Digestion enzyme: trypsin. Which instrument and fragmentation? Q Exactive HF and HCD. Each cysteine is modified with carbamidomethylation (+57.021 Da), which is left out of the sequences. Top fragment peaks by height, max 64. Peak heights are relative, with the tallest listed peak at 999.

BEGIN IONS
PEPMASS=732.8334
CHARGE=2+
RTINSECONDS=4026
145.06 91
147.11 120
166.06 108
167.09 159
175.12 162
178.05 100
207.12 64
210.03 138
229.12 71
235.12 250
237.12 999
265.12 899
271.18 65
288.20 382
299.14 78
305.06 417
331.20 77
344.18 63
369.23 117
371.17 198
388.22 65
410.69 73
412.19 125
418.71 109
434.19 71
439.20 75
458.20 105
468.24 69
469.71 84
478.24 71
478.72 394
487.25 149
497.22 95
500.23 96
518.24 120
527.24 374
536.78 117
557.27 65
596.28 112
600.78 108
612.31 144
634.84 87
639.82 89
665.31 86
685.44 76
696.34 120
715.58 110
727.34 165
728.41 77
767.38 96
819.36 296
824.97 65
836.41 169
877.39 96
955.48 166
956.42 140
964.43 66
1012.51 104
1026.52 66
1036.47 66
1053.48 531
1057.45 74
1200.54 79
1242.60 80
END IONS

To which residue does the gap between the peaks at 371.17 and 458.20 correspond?
Here the gap is 87.03, a match for serine (S) with its residue mass of 87.03.

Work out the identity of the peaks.
145.06 internal GS, 207.12 internal PH-CO, 235.12 internal PH, 237.12 a2, 265.12 b2, 371.17 y4, 412.19 b3, 458.20 y5, 469.71 y9-H2O^2+, 478.72 y9^2+, 497.22 internal PHFD, 518.24 y10-H2O^2+, 527.24 y10^2+, 557.27 y6, 596.28 internal PHFDV, 600.78 y11^2+, 819.36 y8, 956.42 y9, 1053.48 y10, 1200.54 y11

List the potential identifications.
TYFPHFDVSHGSA (99%)